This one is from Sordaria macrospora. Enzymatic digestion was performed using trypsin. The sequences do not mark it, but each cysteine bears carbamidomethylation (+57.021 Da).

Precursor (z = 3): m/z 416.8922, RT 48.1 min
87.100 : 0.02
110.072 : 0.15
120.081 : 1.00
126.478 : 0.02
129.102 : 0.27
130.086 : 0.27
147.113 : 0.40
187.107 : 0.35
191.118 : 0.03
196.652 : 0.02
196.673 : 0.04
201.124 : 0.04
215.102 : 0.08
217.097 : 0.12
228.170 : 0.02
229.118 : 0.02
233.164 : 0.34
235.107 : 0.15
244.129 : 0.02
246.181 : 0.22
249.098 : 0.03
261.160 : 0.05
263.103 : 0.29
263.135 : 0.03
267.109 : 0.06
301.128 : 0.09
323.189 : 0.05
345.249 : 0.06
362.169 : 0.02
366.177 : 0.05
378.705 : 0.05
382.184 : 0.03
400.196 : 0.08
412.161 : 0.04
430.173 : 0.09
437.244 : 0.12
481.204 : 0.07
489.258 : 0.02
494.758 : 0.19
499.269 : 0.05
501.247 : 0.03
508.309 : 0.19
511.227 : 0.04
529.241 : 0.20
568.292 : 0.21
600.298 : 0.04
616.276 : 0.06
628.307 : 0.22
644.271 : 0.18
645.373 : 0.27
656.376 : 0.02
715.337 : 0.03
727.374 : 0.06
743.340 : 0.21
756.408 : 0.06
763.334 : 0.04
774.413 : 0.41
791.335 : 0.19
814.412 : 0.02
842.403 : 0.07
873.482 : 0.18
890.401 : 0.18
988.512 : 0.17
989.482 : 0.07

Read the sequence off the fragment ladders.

The neutral mass calculated from the precursor m/z 416.8922 and charge 3+ is 1247.655 Da.

y series (read from the C-terminus; start 19.018, water plus a proton):
y1 147.113: +128.095 = K
y2 246.181: +99.068 = V
y3 345.249: +99.068 = V
y4 508.309: +163.060 = Y
y5 645.373: +137.064 = H
y6 774.413: +129.040 = E
y7 873.482: +99.069 = V
y8 988.512: +115.030 = D
What remains between the final y ion and the whole peptide (MH+)? 260.15 = maybe F + L/I; order not shown

Combined: <260.15>DVEHYVVK. These steps give only the mass of each gap.

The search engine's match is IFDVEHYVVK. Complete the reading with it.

The gap of 260.15 is IF, calculated 260.152.
Its calculated mass is 1247.655 Da, and the precursor gives 1247.655.

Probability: 99%
Marked peaks:
| m/z | ion |
|---|---|
| 120.081 | imm(F) |
| 774.413 | y6 |
| 147.113 | y1 |
| 187.107 | int(DV-CO) |
| 233.164 | a2 |
| 263.103 | int(FD) |
| 130.086 | y1-NH3 |
| 129.102 | y1-H2O |
| 645.373 | y5 |
| 246.181 | y2 |
| 568.292 | y9(2+) |
| 529.241 | int(VEHY) |
| 508.309 | y4 |
| 494.758 | y8(2+) |
| 873.482 | y7 |
| 988.512 | y8 |
| 235.107 | int(FD-CO) |
| 110.072 | imm(H) |
| 437.244 | y7(2+) |
| 430.173 | int(EHY) |
| 301.128 | int(HY) |
| 400.196 | int(HYV) |
| 215.102 | int(DV) |
| 481.204 | int(DVEH) |
| 345.249 | y3 |
| 756.408 | y6-H2O |
| 267.109 | int(EH) |
| 323.189 | y5(2+) |
| 261.160 | b2 |
| 366.177 | int(VEH) |
| 499.269 | int(HYVV) |
| 378.705 | y6-H2O(2+) |
| 201.124 | int(VE-CO) |
| 412.161 | int(EHY-H2O) |
| 249.098 | int(EH-H2O) |
| 228.170 | y2-H2O |
| 362.169 | int(FDV) |
| 229.118 | int(VE) |